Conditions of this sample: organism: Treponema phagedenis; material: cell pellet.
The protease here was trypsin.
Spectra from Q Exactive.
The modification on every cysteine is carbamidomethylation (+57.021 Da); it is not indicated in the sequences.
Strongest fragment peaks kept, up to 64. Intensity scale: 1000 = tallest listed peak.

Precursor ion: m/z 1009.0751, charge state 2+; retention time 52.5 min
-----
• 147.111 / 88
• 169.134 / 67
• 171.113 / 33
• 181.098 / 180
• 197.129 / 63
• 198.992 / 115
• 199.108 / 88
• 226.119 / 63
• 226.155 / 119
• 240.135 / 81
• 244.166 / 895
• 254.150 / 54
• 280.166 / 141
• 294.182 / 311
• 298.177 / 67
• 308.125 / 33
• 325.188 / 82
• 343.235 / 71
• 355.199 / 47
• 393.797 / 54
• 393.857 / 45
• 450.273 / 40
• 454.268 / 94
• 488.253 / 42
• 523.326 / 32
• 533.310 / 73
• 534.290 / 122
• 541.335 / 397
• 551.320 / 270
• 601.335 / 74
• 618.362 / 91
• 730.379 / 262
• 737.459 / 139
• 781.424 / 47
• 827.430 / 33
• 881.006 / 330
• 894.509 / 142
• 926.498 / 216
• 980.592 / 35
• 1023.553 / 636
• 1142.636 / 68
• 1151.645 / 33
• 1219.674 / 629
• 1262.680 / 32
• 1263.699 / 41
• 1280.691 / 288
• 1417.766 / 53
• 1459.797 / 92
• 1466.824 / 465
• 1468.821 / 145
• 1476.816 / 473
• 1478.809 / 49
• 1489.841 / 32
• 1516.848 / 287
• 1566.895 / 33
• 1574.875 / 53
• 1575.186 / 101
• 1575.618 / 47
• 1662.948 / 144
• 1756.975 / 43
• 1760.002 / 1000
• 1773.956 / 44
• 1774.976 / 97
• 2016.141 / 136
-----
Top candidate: EKPPVPQVYLEPVPTVPK (0.99)
Modified residues: none; Molecular formula: C96H153N21O26; Calculated monoisotopic mass: 2016.1296 Da; Precursor error: +3.0 ppm; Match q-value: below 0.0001; Precursor neutral mass: 2016.136 Da
Ion assignments: 147.111 is y1, 169.134 is int PV-CO, 171.113 is int PT-CO, 181.098 is int PT-H2O, 197.129 is int PV, 199.108 is int PT, 226.119 is int PQ, 226.155 is y2-H2O, 240.135 is b2-H2O, 244.166 is y2, 280.166 is int VPT-H2O, 294.182 is int PPV, 298.177 is int VPT, 325.188 is int VPQ, 343.235 is y3, 355.199 is b3, 488.253 is int PQVY, 523.326 is y5-H2O, 533.310 is b5-H2O, 534.290 is b5-NH3, 541.335 is y5, 551.320 is b5, 601.335 is int PQVYL, 618.362 is int PPVPQV, 730.379 is int PQVYLE, 737.459 is y7, 1142.636 is y10, 1151.645 is b10, 1262.680 is b11-H2O, 1280.691 is b11, 1459.797 is b13-NH3, 1466.824 is y13, 1476.816 is b13, 1662.948 is y15, 1756.975 is b16-NH3, 1760.002 is y16